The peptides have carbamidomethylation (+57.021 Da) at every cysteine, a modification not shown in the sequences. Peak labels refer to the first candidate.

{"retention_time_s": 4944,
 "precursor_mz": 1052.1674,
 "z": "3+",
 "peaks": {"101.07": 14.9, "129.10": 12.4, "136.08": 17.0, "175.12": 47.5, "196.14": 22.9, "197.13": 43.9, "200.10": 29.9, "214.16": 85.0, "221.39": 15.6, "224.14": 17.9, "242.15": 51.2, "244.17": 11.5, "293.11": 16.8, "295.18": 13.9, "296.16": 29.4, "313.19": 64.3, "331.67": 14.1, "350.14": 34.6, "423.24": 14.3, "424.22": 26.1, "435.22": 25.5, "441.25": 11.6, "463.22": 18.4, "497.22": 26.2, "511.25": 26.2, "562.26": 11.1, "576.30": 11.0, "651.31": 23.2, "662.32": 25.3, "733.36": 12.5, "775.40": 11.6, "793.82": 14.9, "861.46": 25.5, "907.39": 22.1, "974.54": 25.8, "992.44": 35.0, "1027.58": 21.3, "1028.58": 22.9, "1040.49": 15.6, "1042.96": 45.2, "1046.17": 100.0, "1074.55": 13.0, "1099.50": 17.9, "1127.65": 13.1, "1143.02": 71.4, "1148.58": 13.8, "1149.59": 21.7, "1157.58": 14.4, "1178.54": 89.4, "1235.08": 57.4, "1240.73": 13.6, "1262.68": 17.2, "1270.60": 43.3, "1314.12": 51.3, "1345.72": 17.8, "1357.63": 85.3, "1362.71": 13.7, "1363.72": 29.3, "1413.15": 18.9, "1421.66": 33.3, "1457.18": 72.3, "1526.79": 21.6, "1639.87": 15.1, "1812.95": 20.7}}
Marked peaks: a(1) 101.07 | imm(Y) 136.08 | y(1) 175.12 | int AQ 200.10 | a(2) 214.16 | b(2)-H2O 224.14 | b(2) 242.15 | b(3)-H2O 295.18 | b(3)-NH3 296.16 | b(3) 313.19 | y(5)^2 331.67 | b(4)-H2O 423.24 | b(4)-NH3 424.22 | b(4) 441.25 | y(8)^2 497.22 | b(5)-NH3 511.25 | y(5) 662.32 | y(15)^2 793.82 | y(18)^2 907.39 | y(20)^2 992.44 | y(21)^2 1042.96 | prec-H2O^3 1046.17 | y(22)^2 1099.50 | y(23)^2 1143.02 | y(24)^2 1178.54 | y(25)^2 1235.08 | y(26)^2 1270.60 | y(27)^2 1314.12 | y(28)^2 1357.63 | y(29)-NH3^2 1413.15 | y(29)^2 1421.66 | y(30)^2 1457.18
Possible sequences: {"QLAQSSALASLTGLGGLGGYGSGDSEDERSDR": "secure"}
Molecular formula: C128H208N40O53
Theoretical neutral mass: 3153.4810 Da
Protein: Arginine/serine-rich protein PNISR (PNISR, Q8TF01)
Residues: 372-403
Precursor neutral mass: 3153.480 Da
Order not shown by the fragments: Q1-L2, G13-L14, G15-L17, G18-D24, S25-D27, E28-D31

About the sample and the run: The material is from Homo sapiens. Sample conditions: material: bladder tissue; method: LC-MS/MS, Q Exactive HF. For digestion, trypsin was used. The spectra were recorded with HCD fragmentation.